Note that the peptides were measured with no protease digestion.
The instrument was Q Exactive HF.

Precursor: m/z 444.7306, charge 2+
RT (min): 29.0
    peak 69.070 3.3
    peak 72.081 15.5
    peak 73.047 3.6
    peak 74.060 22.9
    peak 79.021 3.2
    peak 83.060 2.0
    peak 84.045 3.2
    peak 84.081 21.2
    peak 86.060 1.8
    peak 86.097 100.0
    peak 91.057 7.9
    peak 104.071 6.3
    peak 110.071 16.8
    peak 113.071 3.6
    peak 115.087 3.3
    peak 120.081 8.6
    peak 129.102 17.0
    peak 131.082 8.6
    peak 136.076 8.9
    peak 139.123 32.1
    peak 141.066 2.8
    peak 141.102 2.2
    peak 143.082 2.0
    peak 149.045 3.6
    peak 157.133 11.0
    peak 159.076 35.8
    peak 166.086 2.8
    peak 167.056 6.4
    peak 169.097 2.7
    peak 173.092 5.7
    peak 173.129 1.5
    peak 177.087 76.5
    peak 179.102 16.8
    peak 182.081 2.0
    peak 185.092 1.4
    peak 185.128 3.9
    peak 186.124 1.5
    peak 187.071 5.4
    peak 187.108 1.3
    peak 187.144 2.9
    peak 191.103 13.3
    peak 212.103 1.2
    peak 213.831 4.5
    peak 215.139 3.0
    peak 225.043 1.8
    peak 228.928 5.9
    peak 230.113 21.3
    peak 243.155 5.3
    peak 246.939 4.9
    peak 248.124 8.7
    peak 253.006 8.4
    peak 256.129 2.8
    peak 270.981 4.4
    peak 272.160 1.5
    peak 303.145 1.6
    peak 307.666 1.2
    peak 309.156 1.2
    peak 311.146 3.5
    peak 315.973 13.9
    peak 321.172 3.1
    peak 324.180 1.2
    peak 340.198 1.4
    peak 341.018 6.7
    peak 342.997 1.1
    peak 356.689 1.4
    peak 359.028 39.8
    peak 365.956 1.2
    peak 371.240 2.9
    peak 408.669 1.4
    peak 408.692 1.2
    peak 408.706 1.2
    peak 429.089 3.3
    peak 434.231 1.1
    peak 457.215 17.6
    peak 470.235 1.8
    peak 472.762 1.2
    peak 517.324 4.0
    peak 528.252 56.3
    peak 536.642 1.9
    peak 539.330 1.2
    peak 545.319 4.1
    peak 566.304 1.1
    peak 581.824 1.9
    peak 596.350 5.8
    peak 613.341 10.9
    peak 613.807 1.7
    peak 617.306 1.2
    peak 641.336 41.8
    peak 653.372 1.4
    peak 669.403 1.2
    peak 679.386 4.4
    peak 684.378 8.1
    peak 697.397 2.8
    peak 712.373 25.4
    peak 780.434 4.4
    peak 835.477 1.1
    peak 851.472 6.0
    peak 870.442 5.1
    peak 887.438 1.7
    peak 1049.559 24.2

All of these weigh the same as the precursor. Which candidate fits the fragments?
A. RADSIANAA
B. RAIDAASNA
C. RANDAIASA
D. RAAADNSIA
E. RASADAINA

Candidate C.

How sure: probable, 90%
Matched peaks: 177.087: y(2); 248.124: y(3); 457.215: b(4); 528.252: b(5); 641.336: b(6); 321.172: b(6)(2+); 712.373: b(7); 356.689: b(7)(2+); 159.076: y(2)-H2O; 230.113: y(3)-H2O; 324.180: b(3)-H2O; 613.341: a(6); 684.378: a(7); 157.133: int(AI-CO); 185.128: int(AI); 187.071: int(DA); 272.160: int(IAS); 86.097: imm. L/I